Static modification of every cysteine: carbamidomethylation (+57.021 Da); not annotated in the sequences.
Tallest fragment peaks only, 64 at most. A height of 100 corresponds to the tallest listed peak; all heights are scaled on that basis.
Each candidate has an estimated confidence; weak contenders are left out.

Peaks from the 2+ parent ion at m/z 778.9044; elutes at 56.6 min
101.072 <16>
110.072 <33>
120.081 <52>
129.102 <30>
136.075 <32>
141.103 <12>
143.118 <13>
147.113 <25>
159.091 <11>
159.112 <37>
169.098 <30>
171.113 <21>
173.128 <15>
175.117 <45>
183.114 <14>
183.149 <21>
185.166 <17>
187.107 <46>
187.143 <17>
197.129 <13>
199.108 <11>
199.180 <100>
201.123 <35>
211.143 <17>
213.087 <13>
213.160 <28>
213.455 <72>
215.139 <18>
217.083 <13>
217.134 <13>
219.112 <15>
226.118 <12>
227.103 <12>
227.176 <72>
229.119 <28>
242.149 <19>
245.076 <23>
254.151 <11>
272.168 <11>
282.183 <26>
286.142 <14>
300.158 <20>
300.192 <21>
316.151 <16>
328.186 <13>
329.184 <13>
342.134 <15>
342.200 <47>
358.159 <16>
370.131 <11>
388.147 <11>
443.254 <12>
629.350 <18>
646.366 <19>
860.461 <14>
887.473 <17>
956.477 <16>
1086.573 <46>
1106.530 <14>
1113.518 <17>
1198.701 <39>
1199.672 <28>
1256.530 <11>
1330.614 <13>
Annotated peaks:
  199.180 a2
  227.176 b2
  342.200 b3
  1086.573 y10
  201.123 y2-17
  129.102 y1-18
  147.113 y1
  646.366 y6
  629.350 y6-17
  358.159 LDE internal
  860.461 y8
  1330.614 y12
Assignment: LLDEPEDVSDLLAK
Assignment confidence: 90%
Alternative assignments: none close
Mods: none; Calculated monoisotopic mass: 1555.7981 Da; Precursor mass error: -2.5 ppm; Matched intensity: 29%; Backbone bonds with an ion: 6 of 13; Species: Mycobacterium tuberculosis; Precursor neutral mass: 1555.794 Da

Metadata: The analysed material came from Mycobacterium tuberculosis. Recorded for this sample: material: cells; medium: Middlebrook 7H9 with OADC; extract: whole-cell lysate, in-gel trypsin digest. enzyme=trypsin. The mass spectrometer was Q Exactive.